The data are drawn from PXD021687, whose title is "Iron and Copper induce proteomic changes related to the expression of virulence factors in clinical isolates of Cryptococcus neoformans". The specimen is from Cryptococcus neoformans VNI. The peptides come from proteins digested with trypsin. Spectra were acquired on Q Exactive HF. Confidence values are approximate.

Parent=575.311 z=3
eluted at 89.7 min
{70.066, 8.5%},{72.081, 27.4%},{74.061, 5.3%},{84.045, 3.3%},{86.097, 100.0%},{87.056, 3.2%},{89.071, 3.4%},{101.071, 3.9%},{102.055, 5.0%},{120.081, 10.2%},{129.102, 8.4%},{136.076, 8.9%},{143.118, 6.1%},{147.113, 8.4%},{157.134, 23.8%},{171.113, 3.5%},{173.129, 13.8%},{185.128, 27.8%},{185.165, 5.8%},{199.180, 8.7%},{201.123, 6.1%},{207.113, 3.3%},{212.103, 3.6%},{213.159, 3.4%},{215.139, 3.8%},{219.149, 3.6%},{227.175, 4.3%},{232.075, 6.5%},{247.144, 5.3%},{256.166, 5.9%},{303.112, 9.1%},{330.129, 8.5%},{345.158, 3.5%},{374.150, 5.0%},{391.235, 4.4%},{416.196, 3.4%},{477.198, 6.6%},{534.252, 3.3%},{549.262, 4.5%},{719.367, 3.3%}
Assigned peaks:
- y1, 147.11
- y1^2+, 74.06
- y5, 534.25
- b2, 185.13
- b3, 256.17
- b4, 416.20
- y1-18, 129.10
- a2, 157.13
- internal-AV-28, 143.12
- internal-AV, 171.11
- internal-VL-28, 185.17
- internal-VL, 213.16
- internal-AC[+57.0215], 232.08
- internal-AAC[+57.0215], 303.11
- internal-C[+57.0215]AI, 345.16
- internal-AAC[+57.0215]A, 374.15
- imm. V, 72.08
- imm. L/I, 86.10
- imm. N, 87.06
Proposed peptide: LAAC[+57.0215]AIAAVVLHTGNDK [good, 90%]
Intensity explained: 68%; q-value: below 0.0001; Organism: Cryptococcus neoformans